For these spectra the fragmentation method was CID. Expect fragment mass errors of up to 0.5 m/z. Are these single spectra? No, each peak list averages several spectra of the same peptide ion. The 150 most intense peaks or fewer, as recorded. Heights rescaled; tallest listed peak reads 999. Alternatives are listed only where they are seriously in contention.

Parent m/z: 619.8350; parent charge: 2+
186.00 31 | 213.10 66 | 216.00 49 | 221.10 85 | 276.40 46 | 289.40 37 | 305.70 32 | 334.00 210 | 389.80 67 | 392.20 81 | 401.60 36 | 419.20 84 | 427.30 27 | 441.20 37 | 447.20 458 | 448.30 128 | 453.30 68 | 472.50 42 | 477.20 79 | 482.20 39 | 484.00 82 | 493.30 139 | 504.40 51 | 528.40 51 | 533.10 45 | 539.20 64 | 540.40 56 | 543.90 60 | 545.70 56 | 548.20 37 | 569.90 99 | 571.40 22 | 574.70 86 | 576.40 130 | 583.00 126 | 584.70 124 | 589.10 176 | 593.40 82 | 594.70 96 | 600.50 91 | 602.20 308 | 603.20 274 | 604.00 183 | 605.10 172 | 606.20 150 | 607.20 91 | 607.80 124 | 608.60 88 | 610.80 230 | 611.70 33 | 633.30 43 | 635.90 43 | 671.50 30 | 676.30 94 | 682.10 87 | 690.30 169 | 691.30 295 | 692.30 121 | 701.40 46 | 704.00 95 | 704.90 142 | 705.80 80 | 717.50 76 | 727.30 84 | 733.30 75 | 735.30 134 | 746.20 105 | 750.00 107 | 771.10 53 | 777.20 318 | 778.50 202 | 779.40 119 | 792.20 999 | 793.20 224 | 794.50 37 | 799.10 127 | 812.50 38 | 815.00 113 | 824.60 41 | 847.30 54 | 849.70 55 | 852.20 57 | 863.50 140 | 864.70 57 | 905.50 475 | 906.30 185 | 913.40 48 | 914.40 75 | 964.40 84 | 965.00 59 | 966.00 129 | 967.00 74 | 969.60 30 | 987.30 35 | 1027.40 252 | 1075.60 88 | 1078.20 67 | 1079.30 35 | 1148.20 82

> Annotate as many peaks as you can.
- 216.00: y2-H2O
- 221.10: b2
- 334.00: b3
- 392.20: y4
- 419.20: a4
- 447.20: b4
- 448.30: b4 isotope
- 453.30: y9++
- 493.30: y5
- 504.40: b5
- 610.80: p-H2O++
- 633.30: b6
- 735.30: y7
- 746.20: b7
- 792.20: y8
- 793.20: y8 isotope
- 847.30: b8
- 905.50: y9
- 987.30: b10-H2O
- 1075.60: y11

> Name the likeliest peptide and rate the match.
YGILGELTTGSK
Est. probability: 0.99

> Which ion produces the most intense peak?
You are looking at y8 at m/z 792.20, which corresponds to the last 8 residues (GELTTGSK), charge 1+.

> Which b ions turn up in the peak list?
b2, b3, b4, b5, b6, b7 and b8.

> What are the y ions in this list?
y4, y5, y7, y8, y9 and y11.

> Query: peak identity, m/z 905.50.
m/z 905.50 represents y9, namely the last 9 residues (LGELTTGSK), charge 1+.